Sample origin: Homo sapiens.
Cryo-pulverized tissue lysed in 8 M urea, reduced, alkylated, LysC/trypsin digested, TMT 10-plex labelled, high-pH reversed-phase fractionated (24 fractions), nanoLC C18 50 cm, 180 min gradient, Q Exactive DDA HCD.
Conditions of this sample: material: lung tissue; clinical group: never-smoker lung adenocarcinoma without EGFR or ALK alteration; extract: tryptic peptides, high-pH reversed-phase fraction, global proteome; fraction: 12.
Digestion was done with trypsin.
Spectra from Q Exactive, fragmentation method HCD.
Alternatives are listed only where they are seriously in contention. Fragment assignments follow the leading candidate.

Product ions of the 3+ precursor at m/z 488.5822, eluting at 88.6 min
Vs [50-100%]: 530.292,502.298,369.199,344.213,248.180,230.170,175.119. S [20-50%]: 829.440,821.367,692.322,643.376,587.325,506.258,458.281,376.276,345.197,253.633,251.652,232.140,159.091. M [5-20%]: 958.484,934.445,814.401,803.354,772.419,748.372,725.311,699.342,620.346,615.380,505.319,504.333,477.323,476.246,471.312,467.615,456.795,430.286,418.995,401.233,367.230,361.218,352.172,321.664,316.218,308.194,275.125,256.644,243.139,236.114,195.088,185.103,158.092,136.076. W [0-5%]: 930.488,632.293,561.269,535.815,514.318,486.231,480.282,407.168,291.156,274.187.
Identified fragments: [(175.119, "y1 +R"), (232.140, "y2 +G"), (369.199, "y3 +H"), (185.103, "y3++"), (506.258, "y4 +H"), (253.633, "y4++"), (692.322, "y6 +GE"), (821.367, "y7 +E"), (934.445, "y8 +L"), (344.213, "b1 +(+229.16)-N"), (530.292, "b2 +W"), (643.376, "b3 +L"), (772.419, "b4 +E"), (829.440, "b5 +G"), (958.484, "b6 +E"), (158.092, "y1-NH3"), (352.172, "y3-NH3"), (803.354, "y7-H2O"), (316.218, "a1"), (502.298, "a2"), (615.380, "a3"), (930.488, "a6"), (195.088, "internal HG"), (275.125, "internal HH"), (486.231, "internal WLEG"), (159.091, "imm. W"), (230.170, "whole tag")]
Proposed peptide: (+229.16)-NWLEGEHHGR (confidence 99%)
Elemental formula: C61[13C]4H95N20[15N]O18
Mass error: -1.4 ppm
Share of listed intensity explained: 67%
Backbone bonds with an ion: 9 of 9
Protein: Vinexin (SORBS3, O60504)
Location: 416-425
Measured neutral mass: 1462.725 Da